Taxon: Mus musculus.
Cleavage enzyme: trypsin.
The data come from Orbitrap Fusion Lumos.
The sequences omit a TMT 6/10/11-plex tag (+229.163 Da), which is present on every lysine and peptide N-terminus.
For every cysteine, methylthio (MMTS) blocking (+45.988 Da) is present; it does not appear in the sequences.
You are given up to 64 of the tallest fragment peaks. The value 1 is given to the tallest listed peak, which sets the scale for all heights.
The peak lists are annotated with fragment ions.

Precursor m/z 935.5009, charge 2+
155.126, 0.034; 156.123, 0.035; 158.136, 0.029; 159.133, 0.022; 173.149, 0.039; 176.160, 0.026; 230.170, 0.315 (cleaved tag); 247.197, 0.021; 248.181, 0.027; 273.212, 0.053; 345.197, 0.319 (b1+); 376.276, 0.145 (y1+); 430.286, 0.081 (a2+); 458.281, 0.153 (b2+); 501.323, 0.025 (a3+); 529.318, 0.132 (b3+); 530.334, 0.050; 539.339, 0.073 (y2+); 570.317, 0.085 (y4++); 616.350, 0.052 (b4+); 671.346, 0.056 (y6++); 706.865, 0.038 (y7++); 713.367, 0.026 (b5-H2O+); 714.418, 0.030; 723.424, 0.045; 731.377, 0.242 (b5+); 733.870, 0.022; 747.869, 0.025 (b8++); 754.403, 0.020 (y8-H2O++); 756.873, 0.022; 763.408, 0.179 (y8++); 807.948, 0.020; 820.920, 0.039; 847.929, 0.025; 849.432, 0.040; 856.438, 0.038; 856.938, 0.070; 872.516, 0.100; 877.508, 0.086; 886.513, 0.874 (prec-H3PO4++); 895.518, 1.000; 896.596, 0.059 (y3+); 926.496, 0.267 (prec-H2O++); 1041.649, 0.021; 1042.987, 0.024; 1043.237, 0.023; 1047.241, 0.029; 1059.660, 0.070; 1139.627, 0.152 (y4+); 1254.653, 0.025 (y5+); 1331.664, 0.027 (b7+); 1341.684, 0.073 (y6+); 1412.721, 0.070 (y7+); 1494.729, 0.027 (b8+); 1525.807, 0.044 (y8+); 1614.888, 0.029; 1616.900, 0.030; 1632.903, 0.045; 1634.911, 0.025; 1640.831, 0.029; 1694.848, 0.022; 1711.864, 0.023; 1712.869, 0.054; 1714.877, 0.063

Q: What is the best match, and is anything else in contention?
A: DIASDY(ph)KYK
Chance of being right: 0.99
Competing matches: none found

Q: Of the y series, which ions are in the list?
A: y1, y2, y3, y4, y5, y6, y7 and y8.